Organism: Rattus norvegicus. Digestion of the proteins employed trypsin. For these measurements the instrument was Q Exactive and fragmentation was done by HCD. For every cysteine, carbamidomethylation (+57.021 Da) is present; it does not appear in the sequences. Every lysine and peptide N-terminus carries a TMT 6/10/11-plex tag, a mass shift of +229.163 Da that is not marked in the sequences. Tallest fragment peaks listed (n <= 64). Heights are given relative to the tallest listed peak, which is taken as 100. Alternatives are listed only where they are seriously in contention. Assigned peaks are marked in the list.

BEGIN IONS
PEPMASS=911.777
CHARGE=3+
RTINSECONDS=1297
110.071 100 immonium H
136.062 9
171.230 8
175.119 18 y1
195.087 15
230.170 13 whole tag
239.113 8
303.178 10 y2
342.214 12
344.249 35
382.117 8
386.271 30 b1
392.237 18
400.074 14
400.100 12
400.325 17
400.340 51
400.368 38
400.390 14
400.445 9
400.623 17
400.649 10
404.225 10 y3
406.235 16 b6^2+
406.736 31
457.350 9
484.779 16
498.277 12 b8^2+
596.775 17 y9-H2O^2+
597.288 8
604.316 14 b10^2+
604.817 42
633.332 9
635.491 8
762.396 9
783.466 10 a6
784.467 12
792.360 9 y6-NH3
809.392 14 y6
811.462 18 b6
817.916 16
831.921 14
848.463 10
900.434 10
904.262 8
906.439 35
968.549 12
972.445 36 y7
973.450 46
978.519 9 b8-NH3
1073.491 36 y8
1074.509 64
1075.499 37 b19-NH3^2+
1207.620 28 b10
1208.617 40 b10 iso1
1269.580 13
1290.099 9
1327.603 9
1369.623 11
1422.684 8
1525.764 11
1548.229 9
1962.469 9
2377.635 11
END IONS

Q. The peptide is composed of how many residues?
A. Its length is 23 residues.

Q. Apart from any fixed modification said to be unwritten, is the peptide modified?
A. None.

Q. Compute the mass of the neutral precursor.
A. That works out to 2732.309 Da: (m/z − 1.00728) × 3.

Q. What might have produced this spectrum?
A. RPGAAEPSPDGTTGHTYNQYTQR
Est. probability: 0.99